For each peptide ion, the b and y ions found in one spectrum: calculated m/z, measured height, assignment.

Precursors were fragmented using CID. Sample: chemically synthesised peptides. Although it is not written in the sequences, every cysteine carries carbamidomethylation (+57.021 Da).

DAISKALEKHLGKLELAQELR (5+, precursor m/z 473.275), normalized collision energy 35
[175.12, 13] <y1> | [187.07, 40] <b2> | [209.13, 1] <y3 2+> |
[258.14, 3] <b5 2+> | [273.16, 20] <y4 2+> | [288.20, 78] <y2> |
[293.66, 1] <b6 2+> | [300.16, 10] <b3> | [308.67, 8] <y5 2+> |
[319.52, 1] <b9 3+> | [365.20, 6] <b10 3+> | [365.22, 6] <y6 2+> |
[367.22, 1] <y9 3+> | [386.23, 6] <y10 3+> | [387.19, 5] <b4> |
[402.90, 2] <b11 3+> | [414.73, 3] <b8 2+> | [417.25, 161] <y3> |
[421.91, 5] <b12 3+> | [423.92, 9] <y11 3+> | [429.74, 3] <y7 2+> |
[464.61, 15] <b13 3+> | [478.77, 4] <b9 2+> | [502.30, 2] <b14 3+> |
[512.31, 103] <y13 3+> | [515.28, 38] <b5> | [545.30, 999] <y4> |
[545.31, 999] <b15 3+> | [547.30, 21] <b10 2+> | [555.32, 15] <y14 3+> |
[578.84, 12] <y10 2+> | [583.01, 44] <b16 3+> | [586.32, 6] <b6> |
[593.02, 20] <y15 3+> | [603.85, 8] <b11 2+> | [606.69, 183] <b17 3+> |
[616.34, 27] <y5> | [616.69, 27] <y16 3+> | [632.36, 2] <b12 2+> |
[635.38, 5] <y11 2+> | [688.40, 9] <y18 3+> | [692.39, 11] <b19 3+> |
[696.40, 2] <b13 2+> | [699.40, 1] <b7> | [703.91, 9] <y12 2+> |
[729.43, 2] <y6> | [730.08, 2] <b20 3+> | [749.78, 1] <y20 3+> |
[752.95, 2] <b14 2+> | [828.45, 3] <b8> | [832.48, 1] <y14 2+> |
[858.47, 1] <y7> | [874.01, 4] <b16 2+> | [956.54, 1] <b9> |
[971.55, 1] <y8> | [988.59, 1] <y17 2+> | [1099.65, 1] <y9>

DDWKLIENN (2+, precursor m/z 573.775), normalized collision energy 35
[231.06, 51] <b2> | [247.10, 126] <y2> | [273.12, 1] <b4 2+> |
[329.66, 2] <b5 2+> | [376.15, 378] <y3> | [386.21, 1] <b6 2+> |
[417.14, 111] <b3> | [450.73, 56] <b7 2+> | [458.75, 65] <y7 2+> |
[489.23, 117] <y4> | [507.75, 36] <b8 2+> | [545.24, 105] <b4> |
[602.31, 133] <y5> | [658.32, 135] <b5> | [730.41, 160] <y6> |
[771.40, 999] <b6> | [900.45, 386] <b7> | [916.49, 110] <y7> |
[1014.49, 113] <b8> | [1031.52, 1] <y8>

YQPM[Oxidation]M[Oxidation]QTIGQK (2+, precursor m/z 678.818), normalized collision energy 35
[275.17, 21] <y2> | [292.13, 78] <b2> | [332.19, 15] <y3> |
[337.70, 1] <y6 2+> | [389.18, 1] <b3> | [411.21, 1] <y7 2+> |
[445.28, 7] <y4> | [484.73, 2] <y8 2+> | [533.26, 999] <y9 2+> |
[536.22, 3] <b4> | [546.32, 6] <y5> | [597.29, 7] <y10 2+> |
[683.25, 1] <b5> | [811.31, 3] <b6> | [821.42, 11] <y7> |
[912.36, 5] <b7> | [968.45, 4] <y8> | [1025.44, 15] <b8> |
[1065.51, 305] <y9> | [1082.46, 2] <b9> | [1193.57, 1] <y10> |
[1210.52, 5] <b10>

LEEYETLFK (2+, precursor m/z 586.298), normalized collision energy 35
[243.13, 292] <b2> | [294.18, 54] <y2> | [319.18, 1] <y5 2+> |
[372.18, 94] <b3> | [407.27, 26] <y3> | [465.23, 10] <y7 2+> |
[508.31, 82] <y4> | [529.76, 11] <y8 2+> | [535.24, 39] <b4> |
[637.36, 101] <y5> | [664.28, 29] <b5> | [765.33, 14] <b6> |
[800.42, 280] <y6> | [878.41, 30] <b7> | [929.46, 999] <y7> |
[1025.48, 41] <b8> | [1058.50, 72] <y8>